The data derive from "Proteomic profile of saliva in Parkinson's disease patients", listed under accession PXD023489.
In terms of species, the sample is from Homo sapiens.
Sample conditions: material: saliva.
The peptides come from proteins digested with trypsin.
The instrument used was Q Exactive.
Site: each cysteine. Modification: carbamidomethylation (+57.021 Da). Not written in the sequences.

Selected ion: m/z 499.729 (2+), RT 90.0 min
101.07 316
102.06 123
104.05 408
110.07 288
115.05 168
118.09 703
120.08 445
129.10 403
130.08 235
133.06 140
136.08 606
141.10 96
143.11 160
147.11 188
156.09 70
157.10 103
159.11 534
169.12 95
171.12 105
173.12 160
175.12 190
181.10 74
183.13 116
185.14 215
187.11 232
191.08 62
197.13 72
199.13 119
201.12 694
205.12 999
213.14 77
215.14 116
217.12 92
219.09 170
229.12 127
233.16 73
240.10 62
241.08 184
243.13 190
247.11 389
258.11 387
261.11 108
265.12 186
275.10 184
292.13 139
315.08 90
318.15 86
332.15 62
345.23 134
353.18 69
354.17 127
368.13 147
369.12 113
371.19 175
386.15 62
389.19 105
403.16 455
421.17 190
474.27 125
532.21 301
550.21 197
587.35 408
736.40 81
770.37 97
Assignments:
| m/z | ion |
|---|---|
| 118.09 | y1 |
| 205.12 | y2 |
| 421.17 | b3 |
| 550.21 | b4 |
| 318.15 | y3-H2O |
| 275.10 | b2-H2O |
| 403.16 | b3-H2O |
| 532.21 | b4-H2O |
| 102.06 | a1 |
| 265.12 | a2 |
| 353.18 | int(QEL-H2O) |
| 371.19 | int(QEL) |
| 101.07 | imm. Q |
| 104.05 | imm. M |
| 136.08 | imm. Y |
Suggested sequence: EYQELMSV
Conf.: high, 95%
PTMs: none | Monoisotopic mass: 997.4426 Da | Intensity explained: 37% | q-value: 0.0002 | Measured neutral mass: 997.443 Da | Cleavage: one end was not made by the enzyme